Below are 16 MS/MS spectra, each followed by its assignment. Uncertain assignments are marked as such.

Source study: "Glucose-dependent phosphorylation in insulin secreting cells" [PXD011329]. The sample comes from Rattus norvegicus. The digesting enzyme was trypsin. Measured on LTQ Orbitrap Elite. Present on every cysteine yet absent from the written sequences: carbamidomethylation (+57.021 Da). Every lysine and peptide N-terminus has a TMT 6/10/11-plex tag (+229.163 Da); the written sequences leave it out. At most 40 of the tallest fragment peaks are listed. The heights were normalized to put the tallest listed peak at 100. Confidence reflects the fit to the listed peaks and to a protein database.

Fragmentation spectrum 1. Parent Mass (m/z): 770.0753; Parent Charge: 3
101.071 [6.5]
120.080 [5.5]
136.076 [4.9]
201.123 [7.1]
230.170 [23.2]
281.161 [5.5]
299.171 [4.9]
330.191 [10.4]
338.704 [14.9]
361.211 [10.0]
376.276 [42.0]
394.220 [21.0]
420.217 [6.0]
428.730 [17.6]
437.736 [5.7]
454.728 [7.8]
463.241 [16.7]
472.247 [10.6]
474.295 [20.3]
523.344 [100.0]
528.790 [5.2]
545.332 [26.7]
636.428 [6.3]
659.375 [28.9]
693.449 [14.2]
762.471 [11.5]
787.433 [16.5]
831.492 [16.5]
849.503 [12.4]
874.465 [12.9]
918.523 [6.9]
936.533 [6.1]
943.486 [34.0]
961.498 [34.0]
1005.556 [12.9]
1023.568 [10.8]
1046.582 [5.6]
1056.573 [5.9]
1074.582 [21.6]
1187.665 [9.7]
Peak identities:
376.276 → y1
523.344 → y2
636.428 → y3
693.449 → y4
361.211 → b1
474.295 → b2
545.332 → b3
659.375 → b4
787.433 → b5
874.465 → b6
961.498 → b7
1074.582 → b8
1187.665 → b9
762.471 → y5-H3PO4
849.503 → y6-H3PO4
936.533 → y7-H3PO4
1023.568 → y8-H3PO4
943.486 → b7-H2O
1056.573 → b8-H2O
1046.582 → a8
201.123 → int. SL
299.171 → int. LAN
101.071 → imm Q
120.080 → imm F
230.170 → tag ion
Best candidate: MLANQSSLLSSSS(ph)GIFK
Match confidence: probable
Close rivals: MLANQSSLLSSS(ph)SGIFK (unlikely)
The doubt is over which residue is modified.
Mods: phosphorylation on S13 | Mass error: +3.9 ppm | Organism: Rattus norvegicus

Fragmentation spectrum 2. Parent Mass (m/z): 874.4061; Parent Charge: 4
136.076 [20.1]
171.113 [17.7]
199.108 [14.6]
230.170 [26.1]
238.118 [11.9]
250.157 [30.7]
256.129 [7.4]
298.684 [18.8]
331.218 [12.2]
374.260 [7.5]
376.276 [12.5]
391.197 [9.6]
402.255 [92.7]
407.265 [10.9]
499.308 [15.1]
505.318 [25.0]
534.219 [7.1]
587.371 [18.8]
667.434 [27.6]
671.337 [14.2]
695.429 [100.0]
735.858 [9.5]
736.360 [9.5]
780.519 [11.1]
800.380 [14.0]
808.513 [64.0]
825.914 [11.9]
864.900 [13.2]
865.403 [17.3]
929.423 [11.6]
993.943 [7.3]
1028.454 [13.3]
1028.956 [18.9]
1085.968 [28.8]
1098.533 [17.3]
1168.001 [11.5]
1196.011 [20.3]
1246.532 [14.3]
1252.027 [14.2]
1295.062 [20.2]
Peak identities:
376.276 → y1
505.318 → y2
1098.533 → y7
671.337 → y9²⁺
735.858 → y10²⁺
800.380 → y11²⁺
864.900 → y12²⁺
929.423 → y13²⁺
993.943 → y14²⁺
331.218 → b1
402.255 → b2
499.308 → b3
695.429 → b5
808.513 → b6
1028.454 → y15-H3PO4²⁺
1085.968 → y16-H3PO4²⁺
1196.011 → y18-H3PO4²⁺
1246.532 → y19-H3PO4²⁺
1295.062 → y20-H3PO4²⁺
374.260 → a2
667.434 → a5
780.519 → a6
171.113 → int. PT-CO
199.108 → int. PT
238.118 → int. PTG-H2O
256.129 → int. PTG
407.265 → int. PPVL
534.219 → int. PTGYD
136.076 → imm Y
230.170 → tag ion
736.360 → y10²⁺+i
865.403 → y12²⁺+i
1028.956 → y15-H3PO4²⁺+i
Best candidate: TAPPVLPTGYDS(ph)EEEEESRPMSYDEK
Match confidence: confident
Mods: phosphorylation on S12 | Mass error: +1.8 ppm | Organism: Rattus norvegicus

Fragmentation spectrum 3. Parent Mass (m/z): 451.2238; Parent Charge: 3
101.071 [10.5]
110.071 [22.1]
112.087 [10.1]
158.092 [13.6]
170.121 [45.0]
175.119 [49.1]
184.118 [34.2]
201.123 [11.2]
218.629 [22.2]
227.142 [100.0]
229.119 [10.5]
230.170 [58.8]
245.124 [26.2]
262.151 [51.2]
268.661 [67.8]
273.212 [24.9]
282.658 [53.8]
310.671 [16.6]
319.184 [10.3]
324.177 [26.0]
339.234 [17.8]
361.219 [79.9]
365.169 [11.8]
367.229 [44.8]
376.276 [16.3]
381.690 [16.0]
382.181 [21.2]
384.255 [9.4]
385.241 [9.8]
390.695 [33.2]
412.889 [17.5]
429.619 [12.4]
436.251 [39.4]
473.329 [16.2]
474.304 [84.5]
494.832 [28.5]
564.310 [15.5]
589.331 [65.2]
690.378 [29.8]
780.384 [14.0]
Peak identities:
175.119 → y1
262.151 → y2
361.219 → y3
474.304 → y4
589.331 → y5
690.378 → y6
367.229 → b1
184.118 → b1²⁺
158.092 → y1-NH3
245.124 → y2-NH3
436.251 → b2-H3PO4
218.629 → b2-H3PO4²⁺
564.310 → b3-H3PO4
282.658 → b3-H3PO4²⁺
780.384 → b5-H3PO4
390.695 → b5-H3PO4²⁺
339.234 → a1
201.123 → int. DL-CO
229.119 → int. DL
101.071 → imm Q
110.071 → imm H
112.087 → imm R-NH3
230.170 → tag ion
Best candidate: HS(ph)QTDLVSR
Match confidence: confident
Mods: phosphorylation on S2 | Mass error: -0.0 ppm | Organism: Rattus norvegicus

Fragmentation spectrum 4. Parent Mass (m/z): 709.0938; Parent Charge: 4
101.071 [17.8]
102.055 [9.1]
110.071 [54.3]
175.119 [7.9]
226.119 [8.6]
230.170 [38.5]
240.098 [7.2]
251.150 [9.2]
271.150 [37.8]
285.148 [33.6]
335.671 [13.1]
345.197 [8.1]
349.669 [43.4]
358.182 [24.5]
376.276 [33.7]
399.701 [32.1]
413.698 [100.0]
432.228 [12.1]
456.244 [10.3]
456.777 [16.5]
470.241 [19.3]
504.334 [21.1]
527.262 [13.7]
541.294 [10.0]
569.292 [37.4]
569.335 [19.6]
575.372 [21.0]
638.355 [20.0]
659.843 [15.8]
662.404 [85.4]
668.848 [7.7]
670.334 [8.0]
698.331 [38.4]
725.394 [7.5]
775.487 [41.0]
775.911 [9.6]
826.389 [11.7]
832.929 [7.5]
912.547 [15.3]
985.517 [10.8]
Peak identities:
376.276 → y1
504.334 → y2
575.372 → y3
662.404 → y4
775.487 → y5
912.547 → y6
456.777 → y6²⁺
569.335 → y8²⁺
345.197 → b1
432.228 → b2
569.292 → b3
285.148 → b3²⁺
698.331 → b4
349.669 → b4²⁺
826.389 → b5
413.698 → b5²⁺
470.241 → b6²⁺
527.262 → b7²⁺
541.294 → a3
670.334 → a4
226.119 → int. PQ
251.150 → int. HL
101.071 → imm Q
102.055 → imm E
110.071 → imm H
230.170 → tag ion
Best candidate: DSHEQLNNTSSSS(ph)PQHLSAQK
Match confidence: possible
Close rivals: DSHEQLNNTS(ph)SSSPQHLSAQK (unlikely); DSHEQLNNTSS(ph)SSPQHLSAQK (unlikely); DSHEQLNNTSSS(ph)SPQHLSAQK (unlikely)
The doubt is over which residue is modified.
Organism: Rattus norvegicus

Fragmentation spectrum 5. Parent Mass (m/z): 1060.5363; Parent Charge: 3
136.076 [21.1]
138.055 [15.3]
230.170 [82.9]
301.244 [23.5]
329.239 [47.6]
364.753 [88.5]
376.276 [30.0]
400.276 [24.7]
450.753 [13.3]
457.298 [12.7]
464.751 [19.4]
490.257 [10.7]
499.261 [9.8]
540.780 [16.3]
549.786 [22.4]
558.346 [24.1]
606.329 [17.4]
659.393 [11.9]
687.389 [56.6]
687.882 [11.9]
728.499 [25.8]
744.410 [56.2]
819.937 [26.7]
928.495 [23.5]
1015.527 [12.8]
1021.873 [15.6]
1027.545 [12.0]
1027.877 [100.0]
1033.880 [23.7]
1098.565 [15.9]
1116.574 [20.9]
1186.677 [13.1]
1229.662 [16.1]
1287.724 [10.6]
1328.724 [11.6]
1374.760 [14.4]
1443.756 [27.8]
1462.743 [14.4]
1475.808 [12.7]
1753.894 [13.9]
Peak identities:
376.276 → y1
728.499 → y4
364.753 → y4²⁺
329.239 → b1
400.276 → b2
457.298 → b3
558.346 → b4
687.389 → b5
744.410 → b6
928.495 → b8
1015.527 → b9
1116.574 → b10
1229.662 → b11
1328.724 → b12
1443.756 → b13
1186.677 → y10-H3PO4
1287.724 → y11-H3PO4
1374.760 → y12-H3PO4
687.882 → y12-H3PO4²⁺
1475.808 → y13-H3PO4
819.937 → y14-H3PO4²⁺
1753.894 → y15-H3PO4
1098.565 → b10-H2O
301.244 → a1
659.393 → a5
1027.877 → precursor-H3PO4³⁺
136.076 → imm Y
230.170 → tag ion
Best candidate: VAGTEGPSSTLVDYTSTSSTGGS(ph)PVRK
Match confidence: likely
Close rivals: VAGTEGPSSTLVDYTSTSS(ph)TGGSPVRK (unlikely); VAGTEGPSSTLVDYTSTS(ph)STGGSPVRK (unlikely)
The doubt is over which residue is modified.
Organism: Rattus norvegicus

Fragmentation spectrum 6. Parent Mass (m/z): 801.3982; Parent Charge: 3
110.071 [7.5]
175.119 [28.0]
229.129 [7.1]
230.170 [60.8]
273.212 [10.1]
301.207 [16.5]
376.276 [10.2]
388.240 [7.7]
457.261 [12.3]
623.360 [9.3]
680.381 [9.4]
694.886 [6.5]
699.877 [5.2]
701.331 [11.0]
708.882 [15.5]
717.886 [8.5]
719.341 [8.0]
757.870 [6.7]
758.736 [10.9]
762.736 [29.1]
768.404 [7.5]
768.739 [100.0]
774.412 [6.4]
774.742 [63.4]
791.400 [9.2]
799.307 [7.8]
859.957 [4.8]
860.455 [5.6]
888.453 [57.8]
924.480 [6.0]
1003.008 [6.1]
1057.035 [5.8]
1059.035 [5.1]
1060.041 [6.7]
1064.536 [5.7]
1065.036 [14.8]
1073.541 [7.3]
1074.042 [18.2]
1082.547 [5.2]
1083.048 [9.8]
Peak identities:
175.119 → y1
791.400 → y9
888.453 → y10
623.360 → y11²⁺
680.381 → y12²⁺
859.957 → y15²⁺
924.480 → y16²⁺
301.207 → b1
388.240 → b2
799.307 → b5
757.870 → b9²⁺
229.129 → y2-NH3
457.261 → b3-H3PO4
701.331 → b5-H3PO4
708.882 → b9-H3PO4²⁺
273.212 → a1
768.739 → precursor-H3PO4³⁺
230.170 → tag ion
860.455 → y15²⁺+i
Best candidate: ASS(ph)EDMLNKPGSASSGVAR
Match confidence: confident
Mods: phosphorylation on S3 | Mass error: +0.6 ppm | Organism: Rattus norvegicus

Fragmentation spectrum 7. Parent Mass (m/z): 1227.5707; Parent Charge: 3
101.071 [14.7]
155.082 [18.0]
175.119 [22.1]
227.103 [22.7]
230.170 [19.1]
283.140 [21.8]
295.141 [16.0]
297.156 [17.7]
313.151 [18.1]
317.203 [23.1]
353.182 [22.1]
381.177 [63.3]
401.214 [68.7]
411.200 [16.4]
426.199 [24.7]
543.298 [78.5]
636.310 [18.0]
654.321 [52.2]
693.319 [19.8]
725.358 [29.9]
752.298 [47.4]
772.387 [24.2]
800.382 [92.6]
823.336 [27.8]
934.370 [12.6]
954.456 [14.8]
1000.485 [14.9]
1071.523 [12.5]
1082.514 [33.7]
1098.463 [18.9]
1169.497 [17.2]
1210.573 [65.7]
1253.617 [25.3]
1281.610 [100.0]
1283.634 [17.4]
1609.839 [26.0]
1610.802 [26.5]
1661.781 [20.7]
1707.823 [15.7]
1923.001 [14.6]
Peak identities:
175.119 → y1
401.214 → y3
752.298 → y6
823.336 → y7
1098.463 → y9
1169.497 → y10
317.203 → b1
543.298 → b3
800.382 → b5
954.456 → b7
1082.514 → b8
1210.573 → b9
1281.610 → b10
1661.781 → b14
654.321 → y6-H3PO4
725.358 → y7-H3PO4
934.370 → y8-NH3
1000.485 → y9-H3PO4
1071.523 → y10-H3PO4
772.387 → a5
1253.617 → a10
155.082 → int. PG
227.103 → int. PE
283.140 → int. PGQ
295.141 → int. PSQ-H2O
297.156 → int. QAP
313.151 → int. PSQ
381.177 → int. PGPE
411.200 → int. PGQQ
426.199 → int. PAQE
101.071 → imm Q
230.170 → tag ion
Best candidate: SPEPCPGQQAPGPEPSQPAQELAFQAPSS(ph)PER
Match confidence: probable
Close rivals: SPEPCPGQQAPGPEPSQPAQELAFQAPS(ph)SPER (unlikely)
The doubt is over which residue is modified.
Mods: phosphorylation on S29 | Mass error: +2.3 ppm | Organism: Rattus norvegicus

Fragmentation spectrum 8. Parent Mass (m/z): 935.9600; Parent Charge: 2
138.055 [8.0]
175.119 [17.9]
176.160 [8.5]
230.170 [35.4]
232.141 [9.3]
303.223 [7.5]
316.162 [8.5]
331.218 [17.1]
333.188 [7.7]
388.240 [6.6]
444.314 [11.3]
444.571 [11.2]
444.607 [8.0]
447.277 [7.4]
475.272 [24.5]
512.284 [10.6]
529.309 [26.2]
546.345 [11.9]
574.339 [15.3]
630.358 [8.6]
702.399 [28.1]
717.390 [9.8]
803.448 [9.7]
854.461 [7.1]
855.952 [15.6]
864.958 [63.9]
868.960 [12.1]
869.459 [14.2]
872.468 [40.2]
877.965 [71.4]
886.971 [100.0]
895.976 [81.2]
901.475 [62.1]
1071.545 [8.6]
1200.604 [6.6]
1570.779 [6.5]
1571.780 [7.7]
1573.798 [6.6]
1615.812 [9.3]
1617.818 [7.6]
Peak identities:
175.119 → y1
232.141 → y2
333.188 → y3
529.309 → y5
630.358 → y6
717.390 → y7
901.475 → y9
331.218 → b1
388.240 → b2
475.272 → b3
574.339 → b4
702.399 → b5
803.448 → b6
316.162 → y3-NH3
512.284 → y5-NH3
1071.545 → y11-H3PO4
872.468 → b7-H3PO4
303.223 → a1
447.277 → a3
546.345 → a4
886.971 → precursor-H3PO4²⁺
230.170 → tag ion
Best candidate: TGSVQTS(ph)PSSTPVTGR
Match confidence: confident
Mods: phosphorylation on S7 | Mass error: +1.0 ppm | Organism: Rattus norvegicus

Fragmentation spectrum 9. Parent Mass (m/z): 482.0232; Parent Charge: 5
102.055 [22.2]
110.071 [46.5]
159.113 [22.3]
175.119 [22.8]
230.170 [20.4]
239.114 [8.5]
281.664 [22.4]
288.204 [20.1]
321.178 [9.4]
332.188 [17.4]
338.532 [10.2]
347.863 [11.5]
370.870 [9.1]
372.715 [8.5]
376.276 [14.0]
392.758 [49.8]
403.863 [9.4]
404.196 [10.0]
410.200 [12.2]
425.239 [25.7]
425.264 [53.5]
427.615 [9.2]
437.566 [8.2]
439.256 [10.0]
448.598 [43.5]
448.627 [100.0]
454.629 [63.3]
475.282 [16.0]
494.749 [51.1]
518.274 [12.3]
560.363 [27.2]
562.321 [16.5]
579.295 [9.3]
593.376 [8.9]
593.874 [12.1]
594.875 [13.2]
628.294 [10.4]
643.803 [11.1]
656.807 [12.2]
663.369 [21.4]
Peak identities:
175.119 → y1
288.204 → y2
425.264 → y3
562.321 → y4
281.664 → y4²⁺
663.369 → y5
332.188 → y5²⁺
425.239 → y7²⁺
518.274 → y9²⁺
494.749 → b6²⁺
372.715 → y6-H2O²⁺
102.055 → imm E
110.071 → imm H
230.170 → tag ion
Best candidate: REEQTDTS(ph)DGESVTHHIR
Match confidence: possible
Close rivals: REEQTDT(ph)SDGESVTHHIR (possible)
The doubt is over which residue is modified.
Organism: Rattus norvegicus

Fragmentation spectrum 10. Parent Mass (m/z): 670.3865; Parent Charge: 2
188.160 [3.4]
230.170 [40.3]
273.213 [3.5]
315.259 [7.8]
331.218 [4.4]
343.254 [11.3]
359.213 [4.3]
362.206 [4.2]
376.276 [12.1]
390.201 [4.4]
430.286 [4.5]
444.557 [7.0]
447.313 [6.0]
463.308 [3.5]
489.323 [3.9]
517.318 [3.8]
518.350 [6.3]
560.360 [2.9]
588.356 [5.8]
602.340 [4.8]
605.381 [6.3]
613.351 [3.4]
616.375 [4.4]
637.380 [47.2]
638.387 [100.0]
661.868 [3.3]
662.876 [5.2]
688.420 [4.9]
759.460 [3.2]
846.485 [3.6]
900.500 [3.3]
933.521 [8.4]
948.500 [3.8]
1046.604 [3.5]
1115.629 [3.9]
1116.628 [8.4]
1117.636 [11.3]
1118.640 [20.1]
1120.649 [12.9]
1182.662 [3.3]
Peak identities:
376.276 → y1
447.313 → y2
518.350 → y3
605.381 → y4
343.254 → b1
430.286 → b2
517.318 → b3
588.356 → b4
688.420 → y5-CH4SO
759.460 → y6-CH4SO
846.485 → y7-CH4SO
933.521 → y8-CH4SO
900.500 → b8-CH4SO
315.259 → a1
489.323 → a3
560.360 → a4
638.387 → precursor-CH4SO²⁺
661.868 → precursor-NH3²⁺
230.170 → tag ion
Best candidate: LSSAM(ox)SAAK
Match confidence: confident
Mods: oxidation on M5 | Mass error: +0.1 ppm | Organism: Rattus norvegicus

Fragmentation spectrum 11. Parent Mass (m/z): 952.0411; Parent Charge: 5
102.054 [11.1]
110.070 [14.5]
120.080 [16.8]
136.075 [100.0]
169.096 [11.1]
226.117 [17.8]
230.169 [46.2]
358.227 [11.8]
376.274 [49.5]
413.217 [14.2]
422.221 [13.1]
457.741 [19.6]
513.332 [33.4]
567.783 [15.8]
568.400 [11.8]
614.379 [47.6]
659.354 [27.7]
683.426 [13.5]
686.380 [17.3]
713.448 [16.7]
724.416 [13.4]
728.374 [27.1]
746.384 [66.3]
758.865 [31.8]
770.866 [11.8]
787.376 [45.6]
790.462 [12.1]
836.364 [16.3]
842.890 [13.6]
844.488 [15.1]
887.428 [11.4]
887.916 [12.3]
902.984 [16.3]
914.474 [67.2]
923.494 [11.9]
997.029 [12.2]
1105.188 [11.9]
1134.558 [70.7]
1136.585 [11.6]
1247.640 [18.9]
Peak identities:
376.274 → y1
513.332 → y2
614.379 → y3
713.448 → y4
844.488 → y5
836.364 → y12²⁺
358.227 → b1
659.354 → b4
746.384 → b5
914.474 → b7
1134.558 → b9
1247.640 → b10
758.865 → y11-H3PO4²⁺
787.376 → y12-H3PO4²⁺
728.374 → b5-H2O
169.096 → int. PA
568.400 → int. PLK
683.426 → int. PLKD
102.054 → imm E
110.070 → imm H
120.080 → imm F
136.075 → imm Y
230.169 → tag ion
Best candidate: QATESPAYGIPLKDGS(ph)EQTDEEAEGPFS(ph)DDEMVTHK
Match confidence: possible
Close rivals: QATESPAYGIPLKDGSEQT(ph)DEEAEGPFS(ph)DDEMVTHK (unlikely)
The doubt is over which residue is modified.

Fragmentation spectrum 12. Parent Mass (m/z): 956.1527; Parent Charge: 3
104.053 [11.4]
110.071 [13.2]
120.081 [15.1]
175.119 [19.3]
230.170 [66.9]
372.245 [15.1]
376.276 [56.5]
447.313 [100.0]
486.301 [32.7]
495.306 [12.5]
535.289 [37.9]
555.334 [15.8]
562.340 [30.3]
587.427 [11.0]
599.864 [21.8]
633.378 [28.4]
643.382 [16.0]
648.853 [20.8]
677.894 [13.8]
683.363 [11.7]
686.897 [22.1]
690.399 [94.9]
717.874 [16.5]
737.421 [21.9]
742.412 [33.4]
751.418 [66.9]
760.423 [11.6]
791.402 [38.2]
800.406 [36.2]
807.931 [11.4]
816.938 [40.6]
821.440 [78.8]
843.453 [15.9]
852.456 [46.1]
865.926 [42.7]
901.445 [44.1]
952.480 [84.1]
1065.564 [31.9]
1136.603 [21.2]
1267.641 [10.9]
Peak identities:
376.276 → y1
447.313 → y2
562.340 → y3
633.378 → y4
690.399 → y5
821.440 → y6
952.480 → y7
1065.564 → y8
1136.603 → y9
1267.641 → y10
587.427 → b1
535.289 → b5²⁺
648.853 → b7²⁺
800.406 → b10²⁺
865.926 → b11²⁺
901.445 → b12²⁺
372.245 → b3-H3PO4²⁺
486.301 → b5-H3PO4²⁺
599.864 → b7-H3PO4²⁺
643.382 → b8-H3PO4²⁺
683.363 → b8-H2O²⁺
686.897 → b9-H3PO4²⁺
751.418 → b10-H3PO4²⁺
791.402 → b10-H2O²⁺
816.938 → b11-H3PO4²⁺
852.456 → b12-H3PO4²⁺
104.053 → imm M
230.170 → tag ion
Best candidate: KSS(ph)LDLNSSEMAIMMGADAK
Match confidence: likely
Close rivals: KS(ph)SLDLNSSEMAIMMGADAK (unlikely)
The doubt is over which residue is modified.
Organism: Rattus norvegicus

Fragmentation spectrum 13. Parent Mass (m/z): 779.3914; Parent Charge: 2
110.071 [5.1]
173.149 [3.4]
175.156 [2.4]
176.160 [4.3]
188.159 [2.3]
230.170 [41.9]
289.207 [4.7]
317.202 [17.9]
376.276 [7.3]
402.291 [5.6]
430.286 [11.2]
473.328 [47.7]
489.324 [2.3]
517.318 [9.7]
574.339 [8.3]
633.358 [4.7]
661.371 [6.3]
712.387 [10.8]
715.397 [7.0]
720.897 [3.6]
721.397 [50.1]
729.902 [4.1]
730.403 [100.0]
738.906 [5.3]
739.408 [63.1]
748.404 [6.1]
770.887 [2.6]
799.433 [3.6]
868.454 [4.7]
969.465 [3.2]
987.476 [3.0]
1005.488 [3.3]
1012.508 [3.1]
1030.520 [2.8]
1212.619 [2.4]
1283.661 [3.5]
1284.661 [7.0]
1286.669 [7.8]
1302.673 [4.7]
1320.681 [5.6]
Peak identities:
376.276 → y1
473.328 → y2
633.358 → y3
317.202 → b1
430.286 → b2
517.318 → b3
574.339 → b4
661.371 → b5
799.433 → y5-H3PO4
1030.520 → y8-H3PO4
987.476 → b8-H3PO4
289.207 → a1
402.291 → a2
489.324 → a3
230.170 → tag ion
Best candidate: SLSGSS(ph)PCPK
Match confidence: confident
Mods: phosphorylation on S6 | Mass error: +0.5 ppm | Organism: Rattus norvegicus

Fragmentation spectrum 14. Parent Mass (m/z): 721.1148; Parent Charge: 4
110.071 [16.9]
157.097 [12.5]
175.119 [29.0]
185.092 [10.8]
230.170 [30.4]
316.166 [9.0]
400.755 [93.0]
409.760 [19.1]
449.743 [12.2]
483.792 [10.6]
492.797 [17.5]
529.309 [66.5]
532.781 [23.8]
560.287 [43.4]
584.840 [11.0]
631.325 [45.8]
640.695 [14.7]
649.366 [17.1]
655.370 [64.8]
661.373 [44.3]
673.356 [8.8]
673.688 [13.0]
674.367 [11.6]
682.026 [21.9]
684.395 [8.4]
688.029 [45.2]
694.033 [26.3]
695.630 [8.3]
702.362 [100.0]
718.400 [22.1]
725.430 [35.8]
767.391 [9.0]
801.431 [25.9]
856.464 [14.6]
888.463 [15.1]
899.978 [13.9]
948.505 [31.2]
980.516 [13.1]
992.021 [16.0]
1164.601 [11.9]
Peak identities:
175.119 → y1
725.430 → y7
560.287 → b3
631.325 → b4
702.362 → b5
801.431 → b6
888.463 → b7
684.395 → y11-H3PO4²⁺
856.464 → y14-H3PO4²⁺
899.978 → y15-H3PO4²⁺
948.505 → y16-H3PO4²⁺
992.021 → y17-H3PO4²⁺
674.367 → a5
230.170 → tag ion
Best candidate: SQDAAVSPSSEQSEKS(ph)PGPIVSR
Match confidence: likely
Close rivals: SQDAAVSPSSEQS(ph)EKSPGPIVSR (unlikely)
The doubt is over which residue is modified.

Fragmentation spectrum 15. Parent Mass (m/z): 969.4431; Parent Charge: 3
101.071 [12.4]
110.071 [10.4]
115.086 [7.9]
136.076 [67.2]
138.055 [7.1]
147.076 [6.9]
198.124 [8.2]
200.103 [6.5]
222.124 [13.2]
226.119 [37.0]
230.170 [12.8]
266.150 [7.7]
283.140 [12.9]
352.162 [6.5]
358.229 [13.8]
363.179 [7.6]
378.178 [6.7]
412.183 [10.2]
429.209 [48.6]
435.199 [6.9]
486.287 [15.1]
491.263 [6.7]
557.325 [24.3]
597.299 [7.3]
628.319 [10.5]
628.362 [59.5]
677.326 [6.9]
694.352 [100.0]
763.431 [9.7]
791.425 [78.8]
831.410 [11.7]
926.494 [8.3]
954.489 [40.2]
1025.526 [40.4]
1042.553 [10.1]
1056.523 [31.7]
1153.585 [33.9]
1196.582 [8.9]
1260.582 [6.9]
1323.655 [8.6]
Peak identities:
147.076 → y1
429.209 → y4
597.299 → y6
694.352 → y7
831.410 → y8
1056.523 → y10
1260.582 → y12
358.229 → b1
486.287 → b2
557.325 → b3
628.362 → b4
791.425 → b5
954.489 → b6
1025.526 → b7
1153.585 → b8
412.183 → y4-NH3
677.326 → y7-NH3
1196.582 → y12-CH4SO
1323.655 → b10-H3PO4
763.431 → a5
926.494 → a6
198.124 → int. PQ-CO
200.103 → int. QA
226.119 → int. PQ
266.150 → int. PPA
283.140 → int. PQG
363.179 → int. PQH
491.263 → int. PPAPQ
628.319 → int. PQHPPA
101.071 → imm Q
110.071 → imm H
136.076 → imm Y
230.170 → tag ion
Best candidate: QQAAYYAQTS(ph)PQGM(ox)PQHPPAPQGQ
Match confidence: probable
Close rivals: QQAAYYAQT(ph)SPQGM(ox)PQHPPAPQGQ (unlikely)
The doubt is over which residue is modified.
Mods: phosphorylation on S10 and oxidation on M14 | Mass error: +0.6 ppm | Organism: Rattus norvegicus

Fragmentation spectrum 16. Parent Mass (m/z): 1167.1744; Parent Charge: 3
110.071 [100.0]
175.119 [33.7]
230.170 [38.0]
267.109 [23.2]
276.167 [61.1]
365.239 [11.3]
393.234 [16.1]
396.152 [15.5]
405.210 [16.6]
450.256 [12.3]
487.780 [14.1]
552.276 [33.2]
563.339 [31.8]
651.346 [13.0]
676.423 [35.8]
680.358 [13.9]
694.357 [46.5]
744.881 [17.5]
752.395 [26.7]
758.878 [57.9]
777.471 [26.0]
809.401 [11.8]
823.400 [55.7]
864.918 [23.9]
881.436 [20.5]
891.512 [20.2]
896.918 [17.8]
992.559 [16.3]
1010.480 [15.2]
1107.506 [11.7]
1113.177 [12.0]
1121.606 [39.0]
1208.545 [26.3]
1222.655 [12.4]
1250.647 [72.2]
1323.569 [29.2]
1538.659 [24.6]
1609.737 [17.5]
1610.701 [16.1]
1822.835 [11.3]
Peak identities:
175.119 → y1
276.167 → y2
405.210 → y3
552.276 → y4
651.346 → y5
752.395 → y6
881.436 → y7
1010.480 → y8
393.234 → b1
450.256 → b2
563.339 → b3
676.423 → b4
777.471 → b5
891.512 → b6
992.559 → b7
1121.606 → b8
1250.647 → b9
694.357 → b10²⁺
758.878 → b11²⁺
823.400 → b12²⁺
896.918 → b13²⁺
1208.545 → y10-H3PO4
1323.569 → y11-H3PO4
1538.659 → y13-H3PO4
365.239 → a1
1222.655 → a9
267.109 → int. EH
396.152 → int. EEH
110.071 → imm H
230.170 → tag ion
Best candidate: YGLLTNTEEHEEM(ox)ASQDS(ph)EEETVFETR
Match confidence: confident
Mods: oxidation on M13 and phosphorylation on S18 | Mass error: +4.4 ppm